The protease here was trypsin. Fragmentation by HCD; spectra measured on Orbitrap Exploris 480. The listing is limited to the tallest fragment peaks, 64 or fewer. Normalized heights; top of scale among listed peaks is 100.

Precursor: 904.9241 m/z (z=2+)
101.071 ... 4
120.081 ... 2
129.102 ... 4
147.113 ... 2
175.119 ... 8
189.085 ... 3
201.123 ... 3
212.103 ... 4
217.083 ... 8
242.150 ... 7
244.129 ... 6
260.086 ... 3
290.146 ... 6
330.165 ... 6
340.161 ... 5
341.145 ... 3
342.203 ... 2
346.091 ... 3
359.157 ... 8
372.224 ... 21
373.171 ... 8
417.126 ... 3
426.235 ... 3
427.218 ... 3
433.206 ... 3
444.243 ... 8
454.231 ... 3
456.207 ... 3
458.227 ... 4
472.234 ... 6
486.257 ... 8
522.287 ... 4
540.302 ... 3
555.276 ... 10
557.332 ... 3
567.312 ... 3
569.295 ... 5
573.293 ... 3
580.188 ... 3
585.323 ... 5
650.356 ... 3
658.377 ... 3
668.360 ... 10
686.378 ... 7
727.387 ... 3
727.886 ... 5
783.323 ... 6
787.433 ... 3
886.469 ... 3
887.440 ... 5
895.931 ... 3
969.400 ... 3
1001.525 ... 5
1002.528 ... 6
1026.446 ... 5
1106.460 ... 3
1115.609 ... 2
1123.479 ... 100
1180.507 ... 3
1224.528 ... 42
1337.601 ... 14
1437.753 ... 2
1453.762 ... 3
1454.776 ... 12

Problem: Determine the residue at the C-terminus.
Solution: Arginine, R.

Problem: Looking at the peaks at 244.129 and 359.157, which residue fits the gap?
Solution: That is a gap of 115.028, so it matches aspartate (D) (residue mass 115.027).

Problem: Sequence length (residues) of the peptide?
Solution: 16 residues.

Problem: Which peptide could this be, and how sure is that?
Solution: VGSDLLTPGWTNYDDR
Assignment confidence: almost certain, 99%
Alternatives: nothing close

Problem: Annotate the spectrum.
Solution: {"a2": 129.102, "y1": 175.119, "b3": 244.129, "GSD internal": 260.086, "y2": 290.146, "b4-18": 341.145, "DLL internal": 342.203, "b4": 359.157, "GSDL internal": 373.171, "a5": 444.243, "b5-18": 454.231, "b5": 472.234, "a6": 557.332, "b6-18": 567.312, "b6": 585.323, "a7": 658.377, "b7-18": 668.360, "b7": 686.378, "y6": 783.323, "parent-18^2": 895.931, "y7": 969.400, "y9-17": 1106.460, "y9": 1123.479, "y10": 1224.528, "y11": 1337.601}